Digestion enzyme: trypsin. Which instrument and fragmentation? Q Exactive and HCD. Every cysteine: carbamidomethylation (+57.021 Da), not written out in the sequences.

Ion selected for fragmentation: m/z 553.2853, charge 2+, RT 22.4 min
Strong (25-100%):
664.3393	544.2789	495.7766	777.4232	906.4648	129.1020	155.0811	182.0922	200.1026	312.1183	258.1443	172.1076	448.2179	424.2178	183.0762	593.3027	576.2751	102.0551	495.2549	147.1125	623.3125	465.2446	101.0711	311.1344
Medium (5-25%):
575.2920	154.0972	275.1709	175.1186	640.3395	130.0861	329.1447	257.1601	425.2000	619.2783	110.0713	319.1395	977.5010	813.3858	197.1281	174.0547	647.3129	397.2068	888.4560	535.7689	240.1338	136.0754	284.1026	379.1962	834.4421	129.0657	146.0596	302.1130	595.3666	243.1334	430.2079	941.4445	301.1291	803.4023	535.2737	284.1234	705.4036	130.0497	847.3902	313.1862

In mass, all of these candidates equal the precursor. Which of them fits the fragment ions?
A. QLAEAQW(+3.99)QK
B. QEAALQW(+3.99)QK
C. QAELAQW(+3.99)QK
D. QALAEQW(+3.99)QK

Option C. Count the b and y ions that match: 7 for A, 7 for B, 10 for C and 8 for D.

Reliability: 90%
Interpreted peaks:
101.0711	a1
102.0551	E immonium
129.1020	y1-H2O
130.0861	y1-NH3
147.1125	y1
172.1076	a2
182.0922	b2-H2O
183.0762	b2-NH3
200.1026	b2
243.1334	int(EL)
257.1601	y2-H2O
258.1443	y2-NH3
275.1709	y2
311.1344	b3-H2O
312.1183	b3-NH3
313.1862	int(LAQ)
319.1395	int(QW(+3.99))
329.1447	b3
424.2178	b4-H2O
425.2000	b4-NH3
448.2179	y3-NH3
465.2446	y3
495.2549	b5-H2O
544.2789	parent-H2O++
575.2920	y4-H2O
576.2751	y4-NH3
593.3027	y4
623.3125	b6-H2O
647.3129	y5-NH3
664.3393	y5
777.4232	y6
813.3858	b7-H2O
888.4560	y7-H2O
906.4648	y7
941.4445	b8-H2O
977.5010	y8